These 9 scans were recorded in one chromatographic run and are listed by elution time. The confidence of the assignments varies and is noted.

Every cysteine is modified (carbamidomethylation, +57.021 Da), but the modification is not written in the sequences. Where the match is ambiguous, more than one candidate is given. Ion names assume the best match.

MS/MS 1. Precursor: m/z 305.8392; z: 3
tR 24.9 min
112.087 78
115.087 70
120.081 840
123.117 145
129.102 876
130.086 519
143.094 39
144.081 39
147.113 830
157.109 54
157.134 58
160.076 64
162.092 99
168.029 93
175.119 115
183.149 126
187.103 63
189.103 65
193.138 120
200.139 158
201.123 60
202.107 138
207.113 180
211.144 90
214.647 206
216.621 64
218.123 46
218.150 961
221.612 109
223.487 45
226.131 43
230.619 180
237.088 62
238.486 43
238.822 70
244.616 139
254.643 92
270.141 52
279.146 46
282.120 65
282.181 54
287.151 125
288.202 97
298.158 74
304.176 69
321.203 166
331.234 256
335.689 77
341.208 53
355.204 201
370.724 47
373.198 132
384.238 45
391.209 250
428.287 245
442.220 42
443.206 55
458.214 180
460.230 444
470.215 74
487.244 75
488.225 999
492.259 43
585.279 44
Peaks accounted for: 147.11 y(1)+, 218.15 y(2)+, 331.23 y(3)+, 428.29 y(4)+, 214.65 y(4)++, 488.23 b(4)+, 244.62 b(4)++, 585.28 b(5)+, 129.10 y(1)-H2O+, 130.09 y(1)-NH3+, 200.14 y(2)-H2O+, 201.12 y(2)-NH3+, 470.22 b(4)-H2O+, 460.23 a(4)+, 282.18 internal PIA, 112.09 immonium R-NH3
Call: (pyro)-EGYRPIAK (confidence 65%); or none of these (confidence 35%)

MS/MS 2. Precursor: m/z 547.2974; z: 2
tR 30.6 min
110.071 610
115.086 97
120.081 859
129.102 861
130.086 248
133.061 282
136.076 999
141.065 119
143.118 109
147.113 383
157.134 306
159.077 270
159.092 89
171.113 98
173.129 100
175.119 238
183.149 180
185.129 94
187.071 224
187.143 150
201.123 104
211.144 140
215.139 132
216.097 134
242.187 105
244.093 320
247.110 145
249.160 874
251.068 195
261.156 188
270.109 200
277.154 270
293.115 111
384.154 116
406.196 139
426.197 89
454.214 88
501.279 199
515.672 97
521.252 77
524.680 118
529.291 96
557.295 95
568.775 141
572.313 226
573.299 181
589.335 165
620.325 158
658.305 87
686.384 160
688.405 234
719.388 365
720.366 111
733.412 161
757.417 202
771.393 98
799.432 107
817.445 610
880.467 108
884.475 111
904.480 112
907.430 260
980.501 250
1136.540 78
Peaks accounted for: 133.06 y(1)+, 261.16 y(2)+, 589.34 y(5)+, 688.41 y(6)+, 817.45 y(7)+, 980.50 y(8)+, 277.15 b(2)+, 406.20 b(3)+, 720.37 b(6)+, 572.31 y(5)-NH3+, 799.43 y(7)-H2O+, 249.16 a(2)+, 136.08 immonium Y
Call: LYEVSQLKN (confidence 99%)
Modifications: none | Monoisotopic mass: 1092.5815 Da | Cleavages seen: 7 of 8 | Protein: Cytosolic non-specific dipeptidase (Cndp2, Q9D1A2) | Cleavage: one end was not made by the enzyme

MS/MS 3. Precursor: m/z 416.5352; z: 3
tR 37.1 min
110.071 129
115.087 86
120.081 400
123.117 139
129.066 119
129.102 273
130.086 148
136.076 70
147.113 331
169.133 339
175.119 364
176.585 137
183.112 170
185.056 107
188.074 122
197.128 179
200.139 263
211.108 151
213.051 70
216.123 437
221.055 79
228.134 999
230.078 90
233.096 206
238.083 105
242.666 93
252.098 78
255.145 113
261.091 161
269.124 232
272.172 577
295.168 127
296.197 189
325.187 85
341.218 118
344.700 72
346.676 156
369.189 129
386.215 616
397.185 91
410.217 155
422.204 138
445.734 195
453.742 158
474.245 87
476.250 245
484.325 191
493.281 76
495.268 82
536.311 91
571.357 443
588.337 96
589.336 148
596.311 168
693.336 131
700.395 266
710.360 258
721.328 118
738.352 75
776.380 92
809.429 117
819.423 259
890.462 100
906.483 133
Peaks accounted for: 147.11 y(1)+, 536.31 y(4)+, 819.42 y(7)+, 410.22 y(7)++, 890.46 y(8)+, 445.73 y(8)++, 474.25 y(9)++, 230.08 b(2)+, 129.10 y(1)-H2O+, 130.09 y(1)-NH3+, 213.05 b(2)-NH3+, 120.08 immonium F
Call: DNAGAAT(-h2o)EEFIK (confidence 65%); or DNAGAATE(-h2o)EFIK (confidence 20%); or none of these (confidence 15%)

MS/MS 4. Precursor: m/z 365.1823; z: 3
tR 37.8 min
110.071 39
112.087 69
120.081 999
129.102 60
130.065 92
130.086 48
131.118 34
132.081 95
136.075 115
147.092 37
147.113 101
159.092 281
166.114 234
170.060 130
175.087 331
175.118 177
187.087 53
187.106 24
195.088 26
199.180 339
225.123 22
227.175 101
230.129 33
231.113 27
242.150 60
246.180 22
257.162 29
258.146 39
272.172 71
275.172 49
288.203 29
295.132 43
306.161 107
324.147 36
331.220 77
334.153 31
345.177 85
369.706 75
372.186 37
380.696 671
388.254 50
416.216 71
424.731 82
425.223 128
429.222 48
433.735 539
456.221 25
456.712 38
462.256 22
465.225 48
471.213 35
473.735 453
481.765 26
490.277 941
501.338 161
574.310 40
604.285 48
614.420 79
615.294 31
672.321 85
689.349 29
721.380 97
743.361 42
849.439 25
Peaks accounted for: 175.12 y(1)+, 331.22 y(2)+, 166.11 y(2)++, 689.35 y(5)+, 345.18 y(5)++, 380.70 y(6)++, 473.74 y(7)++, 334.15 b(2)+, 429.22 y(3)-NH3+, 615.29 y(4)-NH3+, 672.32 y(5)-NH3+, 743.36 y(6)-NH3+, 372.19 y(6)-NH3++, 465.23 y(7)-NH3++, 306.16 a(2)+, 112.09 immonium R-NH3, 120.08 immonium F, 159.09 immonium W
Call: FWAGWDRR (confidence 98%)
Modifications: none | Monoisotopic mass: 1092.5253 Da | Cleavages seen: 5 of 7 | Cleavage: one end was not made by the enzyme

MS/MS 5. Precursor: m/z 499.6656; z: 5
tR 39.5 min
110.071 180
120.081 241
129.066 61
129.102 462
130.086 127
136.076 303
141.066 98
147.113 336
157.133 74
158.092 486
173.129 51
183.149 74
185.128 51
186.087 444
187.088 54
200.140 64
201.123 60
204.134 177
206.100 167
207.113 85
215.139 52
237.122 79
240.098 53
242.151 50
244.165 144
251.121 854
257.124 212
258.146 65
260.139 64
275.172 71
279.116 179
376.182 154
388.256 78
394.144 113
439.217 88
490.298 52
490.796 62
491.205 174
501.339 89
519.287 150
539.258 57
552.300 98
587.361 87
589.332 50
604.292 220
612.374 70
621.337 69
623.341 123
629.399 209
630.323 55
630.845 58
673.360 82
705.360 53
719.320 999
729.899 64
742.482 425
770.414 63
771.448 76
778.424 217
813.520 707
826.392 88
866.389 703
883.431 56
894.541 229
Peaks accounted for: 147.11 y(1)+, 490.30 y(4)+, 587.36 y(5)+, 673.36 y(11)++, 729.90 y(12)++, 778.42 y(13)++, 519.29 y(13)+++, 826.39 b(7)+, 129.10 y(1)-H2O+, 130.09 y(1)-NH3+, 260.14 a(2)+, 110.07 immonium H
Call: TWVHSTNIPIDKEEEKPVMLK (confidence 90%)
Modifications: none | Monoisotopic mass: 2493.2937 Da | Cleavages seen: 7 of 20 | Cleavage: one end was not made by the enzyme

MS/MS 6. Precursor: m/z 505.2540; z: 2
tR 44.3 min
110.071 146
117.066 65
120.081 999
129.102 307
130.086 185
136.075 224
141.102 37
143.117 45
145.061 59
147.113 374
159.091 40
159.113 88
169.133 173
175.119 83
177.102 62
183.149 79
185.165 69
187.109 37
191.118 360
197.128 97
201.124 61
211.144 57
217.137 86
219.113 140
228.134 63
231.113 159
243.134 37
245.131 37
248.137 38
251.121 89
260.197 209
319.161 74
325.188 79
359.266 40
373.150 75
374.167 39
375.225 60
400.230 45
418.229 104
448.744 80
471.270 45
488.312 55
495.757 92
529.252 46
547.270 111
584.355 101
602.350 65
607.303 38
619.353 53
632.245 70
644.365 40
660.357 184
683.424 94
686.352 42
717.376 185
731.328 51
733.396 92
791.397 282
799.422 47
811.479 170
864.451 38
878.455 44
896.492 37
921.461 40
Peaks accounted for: 147.11 y(1)+, 319.16 y(3)+, 418.23 y(4)+, 547.27 y(5)+, 660.36 y(6)+, 791.40 y(7)+, 219.11 b(2)+, 129.10 y(1)-H2O+, 130.09 y(1)-NH3+, 191.12 a(2)+, 217.14 internal MI-CO, 243.13 internal IE, 245.13 internal MI, 120.08 immonium F
Call: AFMIEVGDK (confidence 99%)
Modifications: none | Monoisotopic mass: 1008.4950 Da | Cleavages seen: 6 of 8 | Cleavage: one end was not made by the enzyme

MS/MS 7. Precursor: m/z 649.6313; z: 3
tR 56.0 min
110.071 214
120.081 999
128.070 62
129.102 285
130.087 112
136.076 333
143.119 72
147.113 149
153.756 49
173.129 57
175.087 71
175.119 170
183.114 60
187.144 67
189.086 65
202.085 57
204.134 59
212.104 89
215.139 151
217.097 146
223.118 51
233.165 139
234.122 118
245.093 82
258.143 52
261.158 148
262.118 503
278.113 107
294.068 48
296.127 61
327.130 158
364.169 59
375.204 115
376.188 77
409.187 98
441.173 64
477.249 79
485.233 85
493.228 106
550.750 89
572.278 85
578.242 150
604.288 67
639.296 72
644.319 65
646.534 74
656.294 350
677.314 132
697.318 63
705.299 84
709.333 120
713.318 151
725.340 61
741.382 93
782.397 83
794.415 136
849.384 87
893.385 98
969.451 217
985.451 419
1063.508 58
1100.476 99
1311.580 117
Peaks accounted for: 175.12 y(1)+, 572.28 y(4)+, 725.34 y(5)+, 985.45 y(7)+, 493.23 y(7)++, 1100.48 y(8)+, 550.75 y(8)++, 1311.58 y(10)+, 656.29 y(10)++, 713.32 y(11)++, 262.12 b(2)+, 409.19 b(3)+, 245.09 b(2)-NH3+, 234.12 a(2)+, 212.10 internal NP, 233.17 internal FL-CO, 261.16 internal FL, 327.13 internal PND, 375.20 internal NFL, 441.17 internal NPND, 110.07 immonium H, 120.08 immonium F, 136.08 immonium Y
Call: FNFLNPNDPYH(ox)AYYR (confidence 50%); or FNFLNPNDP(ox)YHAYYR (confidence 25%); or none of these (confidence 25%)

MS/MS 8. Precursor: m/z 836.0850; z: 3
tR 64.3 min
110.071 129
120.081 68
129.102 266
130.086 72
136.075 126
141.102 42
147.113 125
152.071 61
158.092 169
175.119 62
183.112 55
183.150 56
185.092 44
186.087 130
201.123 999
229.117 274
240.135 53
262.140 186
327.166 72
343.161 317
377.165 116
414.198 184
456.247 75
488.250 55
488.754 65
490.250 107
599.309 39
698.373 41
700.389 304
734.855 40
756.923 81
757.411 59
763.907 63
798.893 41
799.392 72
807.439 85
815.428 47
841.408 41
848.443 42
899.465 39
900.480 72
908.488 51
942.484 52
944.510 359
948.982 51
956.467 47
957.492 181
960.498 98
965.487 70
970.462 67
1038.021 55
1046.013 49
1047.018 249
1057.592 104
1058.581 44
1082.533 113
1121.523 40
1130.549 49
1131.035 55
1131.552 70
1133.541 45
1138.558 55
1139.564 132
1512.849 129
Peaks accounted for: no ion series assigned
Call: unassigned

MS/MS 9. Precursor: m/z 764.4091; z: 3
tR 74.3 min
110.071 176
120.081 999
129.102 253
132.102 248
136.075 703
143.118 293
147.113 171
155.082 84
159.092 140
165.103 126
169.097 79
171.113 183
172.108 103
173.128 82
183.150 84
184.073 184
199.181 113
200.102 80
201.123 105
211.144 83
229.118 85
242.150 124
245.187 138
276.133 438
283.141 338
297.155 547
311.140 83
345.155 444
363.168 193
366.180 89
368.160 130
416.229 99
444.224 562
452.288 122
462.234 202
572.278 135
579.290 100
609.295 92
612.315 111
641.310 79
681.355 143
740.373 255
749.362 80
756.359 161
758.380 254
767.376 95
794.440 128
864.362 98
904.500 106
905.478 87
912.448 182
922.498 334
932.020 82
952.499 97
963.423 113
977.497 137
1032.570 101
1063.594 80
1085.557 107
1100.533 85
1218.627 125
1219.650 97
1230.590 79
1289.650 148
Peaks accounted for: 132.10 y(1)+, 245.19 y(2)+, 276.13 b(2)+, 363.17 b(3)+, 462.23 b(4)+, 758.38 b(7)+, 912.45 b(9)+, 345.16 b(3)-H2O+, 444.22 b(4)-H2O+, 612.32 b(6)-H2O+, 740.37 b(7)-H2O+, 143.12 internal GI-CO, 155.08 internal PG, 169.10 internal PA, 171.11 internal GI, 172.11 internal AQ-CO, 183.15 internal PL-CO, 200.10 internal AQ, 211.14 internal PL, 242.15 internal LQ, 283.14 internal QPG, 297.16 internal PAQ, 311.14 internal YF, 368.16 internal YFG, 452.29 internal PLLQ, 579.29 internal PAQPGQ, 120.08 immonium F, 136.08 immonium Y
Call: FQSVPAQPGQTSPLLQYFGIL (confidence 90%)
Modifications: none | Monoisotopic mass: 2290.1998 Da | Cleavages seen: 7 of 20 | Cleavage: one end was not made by the enzyme

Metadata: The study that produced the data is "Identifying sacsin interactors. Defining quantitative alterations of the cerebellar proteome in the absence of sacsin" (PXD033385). Species listed for the study: Homo sapiens and Mus musculus. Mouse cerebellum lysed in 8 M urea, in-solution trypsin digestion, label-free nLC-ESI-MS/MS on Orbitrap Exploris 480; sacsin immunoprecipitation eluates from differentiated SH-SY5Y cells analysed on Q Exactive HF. Recorded for this sample: strain: C57BL/6; material: cerebellum; genotype: Sacs knockout; extract: whole tissue lysate (8 M urea); method: Orbitrap Exploris 480. Protease: trypsin. The experiment used HCD for fragmentation.